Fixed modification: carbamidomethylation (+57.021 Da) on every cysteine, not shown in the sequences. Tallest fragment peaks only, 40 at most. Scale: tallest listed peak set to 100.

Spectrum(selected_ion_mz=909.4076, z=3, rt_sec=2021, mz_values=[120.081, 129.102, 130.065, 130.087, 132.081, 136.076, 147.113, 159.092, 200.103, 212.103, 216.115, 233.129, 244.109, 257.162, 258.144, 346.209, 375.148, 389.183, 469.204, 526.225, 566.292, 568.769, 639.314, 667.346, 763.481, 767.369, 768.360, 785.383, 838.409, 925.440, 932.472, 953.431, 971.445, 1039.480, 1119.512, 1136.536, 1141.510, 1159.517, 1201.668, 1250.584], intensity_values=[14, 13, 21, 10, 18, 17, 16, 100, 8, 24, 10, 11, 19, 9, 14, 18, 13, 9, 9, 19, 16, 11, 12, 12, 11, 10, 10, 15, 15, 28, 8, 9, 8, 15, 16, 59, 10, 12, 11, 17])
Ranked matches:
#1 QATGQGLEWMGWMNPNSGNTGYAQK | near certain
Backbone bonds with an ion: 13 of 24
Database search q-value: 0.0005
Protein match: Immunoglobulin heavy variable 1-8 (IGHV1-8, P0DP01)
Location: 58-82
Neutral mass: 2725.201 Da
Peak assignments:
- 159.092: imm(W)
- 1136.536: y11
- 925.440: y9
- 212.103: internal-NP
- 244.109: internal-GW
- 526.225: b6-NH3
- 346.209: y3
- 1250.584: y12
- 136.076: imm(Y)
- 147.113: y1
- 566.292: y5
- 1119.512: y11-NH3
- 1039.480: y10
- 785.383: b8
- 838.409: y8
- 258.144: y2-NH3
- 129.102: y1-H2O
- 375.148: internal-WMG
- 639.314: b7-NH3
- 667.346: y6
- 1159.517: b11
- 568.769: y11++
- 767.369: b8-H2O
- 768.360: b8-NH3
- 1141.510: b11-H2O
- 216.115: internal-GW-CO
- 130.087: y1-NH3
- 953.431: b9-H2O
- 469.204: b5-NH3
- 257.162: y2-H2O
- 971.445: b9
- 200.103: b2

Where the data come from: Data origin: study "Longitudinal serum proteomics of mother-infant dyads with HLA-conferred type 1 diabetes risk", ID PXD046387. The sample was taken from Homo sapiens. Sample conditions: material: serum; clinical group: HLA-conferred type 1 diabetes risk. Protease: trypsin. Recorded with HCD fragmentation (instrument: Q Exactive HF).